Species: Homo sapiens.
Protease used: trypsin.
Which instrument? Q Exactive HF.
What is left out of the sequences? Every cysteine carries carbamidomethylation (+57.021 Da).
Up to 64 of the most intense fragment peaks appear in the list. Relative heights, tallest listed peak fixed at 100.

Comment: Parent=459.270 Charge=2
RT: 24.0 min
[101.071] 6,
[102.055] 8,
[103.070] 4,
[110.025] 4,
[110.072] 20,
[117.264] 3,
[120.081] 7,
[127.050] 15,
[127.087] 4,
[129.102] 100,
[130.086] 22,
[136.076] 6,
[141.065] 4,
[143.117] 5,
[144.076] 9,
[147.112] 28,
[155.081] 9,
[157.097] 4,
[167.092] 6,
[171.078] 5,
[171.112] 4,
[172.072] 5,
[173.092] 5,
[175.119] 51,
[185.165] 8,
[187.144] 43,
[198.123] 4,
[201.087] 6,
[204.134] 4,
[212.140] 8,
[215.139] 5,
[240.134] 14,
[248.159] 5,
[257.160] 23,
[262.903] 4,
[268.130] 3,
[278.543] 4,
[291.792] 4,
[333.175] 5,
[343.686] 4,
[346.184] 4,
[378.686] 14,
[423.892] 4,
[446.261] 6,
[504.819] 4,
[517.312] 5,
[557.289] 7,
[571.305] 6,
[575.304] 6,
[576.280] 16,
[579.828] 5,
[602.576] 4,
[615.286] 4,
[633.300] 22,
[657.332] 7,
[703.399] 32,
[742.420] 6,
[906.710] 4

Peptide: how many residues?
Residues: 8.

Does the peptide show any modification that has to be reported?
None.

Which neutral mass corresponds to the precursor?
In daltons, 916.525, from (m/z − 1.00728) × 2.

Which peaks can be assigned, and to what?
y1 (147.11); y3 (333.18); y4 (446.26); y5 (575.30); y6 (703.40); b2 (215.14); y1-H2O (129.10); y1-NH3 (130.09); y5-H2O (557.29); y6-NH3^2 (343.69); a2 (187.14); imm(E) (102.06)

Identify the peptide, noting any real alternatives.
1. TLKELGEK, 99%

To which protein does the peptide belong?
RNA-binding protein 27 (RBM27, Q9P2N5), residues 865 to 872.